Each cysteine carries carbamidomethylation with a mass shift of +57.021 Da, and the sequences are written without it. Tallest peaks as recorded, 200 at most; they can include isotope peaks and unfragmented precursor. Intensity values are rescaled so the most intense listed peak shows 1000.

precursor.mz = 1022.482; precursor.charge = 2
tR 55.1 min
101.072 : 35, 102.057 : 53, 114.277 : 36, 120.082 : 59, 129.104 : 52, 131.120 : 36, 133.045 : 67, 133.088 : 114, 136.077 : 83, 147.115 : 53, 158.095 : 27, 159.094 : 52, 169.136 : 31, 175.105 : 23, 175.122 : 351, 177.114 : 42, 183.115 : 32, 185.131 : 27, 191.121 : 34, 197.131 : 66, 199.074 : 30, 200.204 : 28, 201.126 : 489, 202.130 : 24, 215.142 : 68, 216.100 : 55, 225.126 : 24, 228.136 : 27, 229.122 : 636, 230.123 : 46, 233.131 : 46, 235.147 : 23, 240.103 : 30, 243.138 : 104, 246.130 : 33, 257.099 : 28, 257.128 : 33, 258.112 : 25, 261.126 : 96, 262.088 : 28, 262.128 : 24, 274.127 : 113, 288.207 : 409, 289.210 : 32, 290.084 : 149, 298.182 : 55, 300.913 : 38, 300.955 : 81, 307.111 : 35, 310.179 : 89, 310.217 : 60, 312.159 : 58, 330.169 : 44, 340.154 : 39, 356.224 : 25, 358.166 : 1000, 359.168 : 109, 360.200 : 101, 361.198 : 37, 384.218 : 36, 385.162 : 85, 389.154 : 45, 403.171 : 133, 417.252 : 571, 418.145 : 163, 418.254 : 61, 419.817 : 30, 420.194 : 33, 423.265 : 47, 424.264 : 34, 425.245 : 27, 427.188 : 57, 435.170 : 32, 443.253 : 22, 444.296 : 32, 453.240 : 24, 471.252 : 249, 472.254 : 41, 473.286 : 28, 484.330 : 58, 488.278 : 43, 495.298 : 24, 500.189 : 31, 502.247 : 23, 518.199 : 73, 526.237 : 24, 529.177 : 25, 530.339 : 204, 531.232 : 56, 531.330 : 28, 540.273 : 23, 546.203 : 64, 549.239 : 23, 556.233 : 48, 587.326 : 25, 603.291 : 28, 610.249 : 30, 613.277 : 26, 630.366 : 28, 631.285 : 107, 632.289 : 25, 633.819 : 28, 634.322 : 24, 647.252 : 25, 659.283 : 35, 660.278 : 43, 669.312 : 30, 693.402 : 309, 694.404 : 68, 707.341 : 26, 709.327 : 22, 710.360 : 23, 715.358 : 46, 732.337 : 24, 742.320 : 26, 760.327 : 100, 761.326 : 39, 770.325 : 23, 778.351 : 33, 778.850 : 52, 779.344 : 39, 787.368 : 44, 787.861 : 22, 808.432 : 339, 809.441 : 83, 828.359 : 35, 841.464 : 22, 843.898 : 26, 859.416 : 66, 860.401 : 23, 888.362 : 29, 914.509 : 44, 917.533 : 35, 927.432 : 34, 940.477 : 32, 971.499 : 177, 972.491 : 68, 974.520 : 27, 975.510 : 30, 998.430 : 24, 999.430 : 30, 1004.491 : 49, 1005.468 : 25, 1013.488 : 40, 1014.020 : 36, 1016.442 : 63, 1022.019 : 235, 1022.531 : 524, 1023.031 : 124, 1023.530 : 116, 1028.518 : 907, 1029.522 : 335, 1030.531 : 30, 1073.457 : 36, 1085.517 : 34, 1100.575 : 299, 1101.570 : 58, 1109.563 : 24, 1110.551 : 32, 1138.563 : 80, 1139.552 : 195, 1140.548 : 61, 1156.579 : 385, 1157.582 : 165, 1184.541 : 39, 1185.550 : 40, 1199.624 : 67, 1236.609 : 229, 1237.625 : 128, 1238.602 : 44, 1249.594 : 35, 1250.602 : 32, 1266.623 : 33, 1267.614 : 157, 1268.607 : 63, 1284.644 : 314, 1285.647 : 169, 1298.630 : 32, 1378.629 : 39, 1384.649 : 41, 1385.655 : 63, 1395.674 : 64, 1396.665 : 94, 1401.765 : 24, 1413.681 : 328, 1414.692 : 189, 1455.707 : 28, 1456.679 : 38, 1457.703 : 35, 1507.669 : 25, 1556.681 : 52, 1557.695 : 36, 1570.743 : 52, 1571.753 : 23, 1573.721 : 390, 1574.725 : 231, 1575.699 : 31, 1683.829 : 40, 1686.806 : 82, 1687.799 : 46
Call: DLELCEQQGYDYIEIR
Assignment confidence: firm, 99%
Modifications: only the fixed ones | Calculated mass: 2042.9255 Da | Intensity explained: 67% | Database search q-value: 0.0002
Explained peaks: 175.122 is y1; 288.207 is y2; 417.252 is y3; 530.339 is y4; 693.402 is y5; 808.432 is y6; 971.499 is y7; 1028.518 is y8; 1156.579 is y9; 1284.644 is y10; 1413.681 is y11; 707.341 is y11²⁺; 1573.721 is y12; 787.368 is y12²⁺; 1686.806 is y13; 843.898 is y13²⁺; 229.122 is b2; 358.166 is b3; 471.252 is b4; 631.285 is b5; 760.327 is b6; 1016.442 is b8; 158.095 is y1-NH3; 1138.563 is y9-H2O; 1139.552 is y9-NH3; 1266.623 is y10-H2O; 1267.614 is y10-NH3; 633.819 is y10-H2O²⁺; 1395.674 is y11-H2O; 1396.665 is y11-NH3; 1556.681 is y12-NH3; 778.351 is y12-H2O²⁺; 778.850 is y12-NH3²⁺; 340.154 is b3-H2O; 453.240 is b4-H2O; 613.277 is b5-H2O; 742.320 is b6-H2O; 998.430 is b8-H2O; 999.430 is b8-NH3; 201.126 is a2; 330.169 is a3; 603.291 is a5; 732.337 is a6; 1013.488 is precursor-H2O²⁺; 215.142 is int(LE-CO); 225.126 is int(LE-H2O); 240.103 is int(EQ-H2O); 243.138 is int(LE); 246.130 is int(LC-CO); 257.128 is int(QQ); 258.112 is int(EQ); 262.088 is int(CE-CO); 274.127 is int(LC); 290.084 is int(CE); 356.224 is int(LEL); 385.162 is int(ELC-H2O); 403.171 is int(ELC); 418.145 is int(CEQ); 531.232 is int(LCEQ); 546.203 is int(CEQQ); 101.072 is immonium Q; 102.057 is immonium E; 133.045 is immonium C(cam); 136.077 is immonium Y; 202.130 is a2 M+1; 230.123 is b2 M+1; 289.210 is y2 M+1; 359.168 is b3 M+1; 418.254 is y3 M+1; 472.254 is b4 M+1; 632.289 is b5 M+1; 634.322 is y10-H2O²⁺ M+1; 694.404 is y5 M+1; 761.326 is b6 M+1; 809.441 is y6 M+1; 1029.522 is y8 M+1; 1030.531 is y8 M+2; 1140.548 is y9-NH3 M+1; 1157.582 is y9 M+1; 1268.607 is y10-NH3 M+1; 1285.647 is y10 M+1; 1414.692 is y11 M+1; 1557.695 is y12-NH3 M+1; 1574.725 is y12 M+1; 1687.799 is y13 M+1

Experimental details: Recorded for this sample: material: bacterial cells; medium: meat simulation medium; time: exponential growth phase. The proteins had been digested by trypsin. These are HCD spectra acquired on Q Exactive HF-X.